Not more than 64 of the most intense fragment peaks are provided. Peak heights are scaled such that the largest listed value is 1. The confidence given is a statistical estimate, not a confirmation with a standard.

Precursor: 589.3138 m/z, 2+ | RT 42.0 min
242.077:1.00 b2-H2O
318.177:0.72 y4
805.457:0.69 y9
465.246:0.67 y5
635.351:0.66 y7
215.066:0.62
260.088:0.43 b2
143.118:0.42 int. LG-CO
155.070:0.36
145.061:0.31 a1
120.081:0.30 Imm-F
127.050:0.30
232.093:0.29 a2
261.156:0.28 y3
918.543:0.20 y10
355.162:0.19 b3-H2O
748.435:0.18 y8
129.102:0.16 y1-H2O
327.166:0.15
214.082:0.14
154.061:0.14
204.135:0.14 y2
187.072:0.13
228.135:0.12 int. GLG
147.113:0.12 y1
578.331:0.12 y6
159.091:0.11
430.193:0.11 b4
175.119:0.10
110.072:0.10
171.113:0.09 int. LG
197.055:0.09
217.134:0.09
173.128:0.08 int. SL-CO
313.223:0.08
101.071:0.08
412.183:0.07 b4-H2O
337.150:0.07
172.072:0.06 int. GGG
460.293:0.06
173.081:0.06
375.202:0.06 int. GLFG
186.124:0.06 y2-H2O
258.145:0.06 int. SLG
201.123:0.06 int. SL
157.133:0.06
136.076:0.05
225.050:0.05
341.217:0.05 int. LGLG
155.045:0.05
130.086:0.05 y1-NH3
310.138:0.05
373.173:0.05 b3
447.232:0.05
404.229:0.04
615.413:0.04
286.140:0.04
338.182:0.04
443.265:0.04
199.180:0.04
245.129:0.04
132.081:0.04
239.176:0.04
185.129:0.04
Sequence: (cam)-DSLGLGLFGGGK
How sure: 0.55
Lower-ranked matches: D(cam)SLGLGLFGGGK - 0.10; something unlisted - 0.35
Measured neutral mass: 1176.613 Da

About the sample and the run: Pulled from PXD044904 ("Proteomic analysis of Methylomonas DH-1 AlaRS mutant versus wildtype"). The specimen is from Methylomonas sp. Recorded for this sample: strain: DH-1; material: cells; medium: nitrate mineral salts medium with 20% methane. Protein digestion was performed with trypsin. MS/MS on Q Exactive Plus, fragmentation by HCD.